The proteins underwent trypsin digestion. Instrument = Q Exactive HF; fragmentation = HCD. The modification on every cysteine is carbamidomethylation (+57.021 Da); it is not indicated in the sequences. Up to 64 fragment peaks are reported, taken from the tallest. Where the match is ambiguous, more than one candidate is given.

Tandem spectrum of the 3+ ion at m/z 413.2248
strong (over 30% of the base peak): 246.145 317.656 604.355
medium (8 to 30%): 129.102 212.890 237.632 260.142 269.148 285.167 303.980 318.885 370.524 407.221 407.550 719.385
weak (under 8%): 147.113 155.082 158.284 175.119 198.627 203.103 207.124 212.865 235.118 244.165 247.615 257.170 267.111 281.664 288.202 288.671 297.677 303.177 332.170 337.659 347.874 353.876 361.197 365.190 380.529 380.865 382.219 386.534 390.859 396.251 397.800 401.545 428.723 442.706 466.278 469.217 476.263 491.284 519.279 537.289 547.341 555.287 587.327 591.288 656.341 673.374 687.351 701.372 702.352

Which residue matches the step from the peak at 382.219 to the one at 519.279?
gap=137.060; residue=histidine (H); residue mass=137.059

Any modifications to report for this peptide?
Yes, namely deamidation on N5.

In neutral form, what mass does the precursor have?
With 1.00728 as the proton mass, (m/z − 1.00728) × 3 = 1236.653 Da.

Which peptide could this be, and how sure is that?
RQPHN[+0.9840]GFRPK
Confidence in the match: high
Alternative assignments: none in contention

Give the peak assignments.
* 604.355 = y5
* 317.656 = b5²⁺
* 719.385 = y6
* 260.142 = b4²⁺
* 285.167 = b2
* 407.221 = p-H2O³⁺
* 129.102 = y1-H2O
* 407.550 = p-NH3³⁺
* 382.219 = b3
* 337.659 = b6-NH3²⁺
* 519.279 = b4
* 702.352 = y6-NH3
* 587.327 = y5-NH3
* 547.341 = y4
* 244.165 = y2
* 428.723 = y7²⁺
* 147.113 = y1
* 365.190 = b3-NH3
* 257.170 = a2
* 361.197 = GFR internal
* 491.284 = a4